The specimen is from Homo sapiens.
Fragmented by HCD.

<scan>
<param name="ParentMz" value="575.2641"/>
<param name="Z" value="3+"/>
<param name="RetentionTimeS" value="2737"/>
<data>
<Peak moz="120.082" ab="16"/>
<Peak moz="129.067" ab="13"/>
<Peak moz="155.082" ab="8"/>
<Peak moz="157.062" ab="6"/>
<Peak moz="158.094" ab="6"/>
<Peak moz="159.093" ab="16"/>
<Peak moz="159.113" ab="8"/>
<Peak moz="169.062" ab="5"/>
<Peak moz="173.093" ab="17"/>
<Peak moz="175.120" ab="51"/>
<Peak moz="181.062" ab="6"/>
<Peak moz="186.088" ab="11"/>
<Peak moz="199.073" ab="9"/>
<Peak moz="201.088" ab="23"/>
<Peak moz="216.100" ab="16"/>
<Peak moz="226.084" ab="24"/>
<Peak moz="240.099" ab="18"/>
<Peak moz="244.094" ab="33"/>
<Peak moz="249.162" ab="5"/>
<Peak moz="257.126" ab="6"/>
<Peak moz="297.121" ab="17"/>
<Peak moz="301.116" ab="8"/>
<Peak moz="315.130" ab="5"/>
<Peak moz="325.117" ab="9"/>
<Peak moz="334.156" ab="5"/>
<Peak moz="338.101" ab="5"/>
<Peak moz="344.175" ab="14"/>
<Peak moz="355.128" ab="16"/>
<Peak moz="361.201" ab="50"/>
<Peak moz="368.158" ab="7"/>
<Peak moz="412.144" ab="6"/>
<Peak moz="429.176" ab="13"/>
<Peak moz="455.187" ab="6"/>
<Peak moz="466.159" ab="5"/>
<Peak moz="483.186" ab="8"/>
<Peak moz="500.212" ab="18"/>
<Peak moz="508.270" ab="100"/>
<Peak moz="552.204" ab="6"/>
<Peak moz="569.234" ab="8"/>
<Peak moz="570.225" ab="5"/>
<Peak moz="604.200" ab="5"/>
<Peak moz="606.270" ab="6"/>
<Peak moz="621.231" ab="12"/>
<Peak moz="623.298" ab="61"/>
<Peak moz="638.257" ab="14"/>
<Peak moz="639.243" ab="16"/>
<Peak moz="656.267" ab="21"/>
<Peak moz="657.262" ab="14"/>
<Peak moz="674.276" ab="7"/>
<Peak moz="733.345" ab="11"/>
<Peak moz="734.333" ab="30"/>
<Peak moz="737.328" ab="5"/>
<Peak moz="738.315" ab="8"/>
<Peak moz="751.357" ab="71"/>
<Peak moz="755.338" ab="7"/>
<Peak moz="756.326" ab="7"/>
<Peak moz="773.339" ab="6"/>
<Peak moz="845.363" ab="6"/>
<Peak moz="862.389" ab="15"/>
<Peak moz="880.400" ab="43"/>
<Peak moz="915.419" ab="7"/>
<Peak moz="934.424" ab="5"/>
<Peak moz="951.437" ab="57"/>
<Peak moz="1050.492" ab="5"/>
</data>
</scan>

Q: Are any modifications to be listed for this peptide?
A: The answer is no.

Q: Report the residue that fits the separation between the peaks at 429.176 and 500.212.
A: The peaks are 71.036 apart, matching alanine (A) with residue mass 71.037.

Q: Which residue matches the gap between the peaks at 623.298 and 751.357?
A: The spacing of 128.059 matches glutamine (Q), whose residue mass is 128.059.

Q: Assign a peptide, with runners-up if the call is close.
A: NEGQASSVAEQDFWR, probability 0.99

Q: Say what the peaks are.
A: {"120.082": "imm(F)", "158.094": "y1-17", "159.093": "imm(W)", "173.093": "int(AE-28)", "175.120": "y1", "186.088": "int(GQ)", "201.088": "int(AE)", "216.100": "a2", "226.084": "b2-18", "244.094": "b2", "257.126": "int(GQA)", "297.121": "int(EGQ-18)", "301.116": "b3", "315.130": "int(EGQ)", "334.156": "int(FW)", "344.175": "y2-17", "361.201": "y2", "412.144": "b4-17", "429.176": "b4", "483.186": "b5-17", "500.212": "b5", "508.270": "y3", "569.234": "b6-18", "570.225": "b6-17", "606.270": "y4-17", "623.298": "y4", "656.267": "b7-18", "674.276": "b7", "733.345": "y5-18", "734.333": "y5-17", "751.357": "y5", "755.338": "b8-18", "756.326": "b8-17", "862.389": "y6-18", "880.400": "y6", "951.437": "y7"}

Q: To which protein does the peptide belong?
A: TRAF-type zinc finger domain-containing protein 1 (TRAFD1, O14545), residues 250 to 264.

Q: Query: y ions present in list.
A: y1, y2, y3, y4, y5, y6 and y7.